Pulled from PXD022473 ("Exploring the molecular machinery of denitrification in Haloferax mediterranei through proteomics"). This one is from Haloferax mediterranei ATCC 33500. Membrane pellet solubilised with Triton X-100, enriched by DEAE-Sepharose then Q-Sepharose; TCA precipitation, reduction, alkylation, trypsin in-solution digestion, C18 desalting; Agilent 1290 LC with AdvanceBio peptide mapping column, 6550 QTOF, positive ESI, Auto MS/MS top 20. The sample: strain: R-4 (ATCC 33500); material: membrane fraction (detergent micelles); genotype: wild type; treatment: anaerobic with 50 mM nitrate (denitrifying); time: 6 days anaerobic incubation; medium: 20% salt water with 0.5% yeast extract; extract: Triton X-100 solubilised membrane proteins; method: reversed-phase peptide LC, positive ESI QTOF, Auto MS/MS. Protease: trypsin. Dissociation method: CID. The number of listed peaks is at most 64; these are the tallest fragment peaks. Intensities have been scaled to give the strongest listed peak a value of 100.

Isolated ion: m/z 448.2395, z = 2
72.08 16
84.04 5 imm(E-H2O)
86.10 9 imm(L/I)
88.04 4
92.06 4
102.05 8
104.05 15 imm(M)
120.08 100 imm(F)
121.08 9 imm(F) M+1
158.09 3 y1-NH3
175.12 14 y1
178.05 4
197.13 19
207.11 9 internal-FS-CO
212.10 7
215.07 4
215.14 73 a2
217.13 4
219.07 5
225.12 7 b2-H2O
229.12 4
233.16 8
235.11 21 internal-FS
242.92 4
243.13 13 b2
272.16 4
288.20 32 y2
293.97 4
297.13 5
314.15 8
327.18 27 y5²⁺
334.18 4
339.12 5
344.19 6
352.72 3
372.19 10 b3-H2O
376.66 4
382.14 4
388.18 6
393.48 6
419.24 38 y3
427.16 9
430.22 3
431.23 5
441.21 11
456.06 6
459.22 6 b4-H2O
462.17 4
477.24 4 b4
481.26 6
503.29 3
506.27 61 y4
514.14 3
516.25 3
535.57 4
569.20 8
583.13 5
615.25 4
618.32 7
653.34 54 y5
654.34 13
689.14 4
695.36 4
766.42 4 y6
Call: ELFSMLR (prob. 99%)
Elemental formula: C40H66N10O11S
Calculated mass: 894.4633 Da
Precursor mass error: +1.3 ppm
Matched intensity: 67%
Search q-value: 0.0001
Source protein: Formimidoylglutamase (hutG, I3RB41)
Residues: 258-264
Taxon: Haloferax mediterranei
Observed mass: 894.464 Da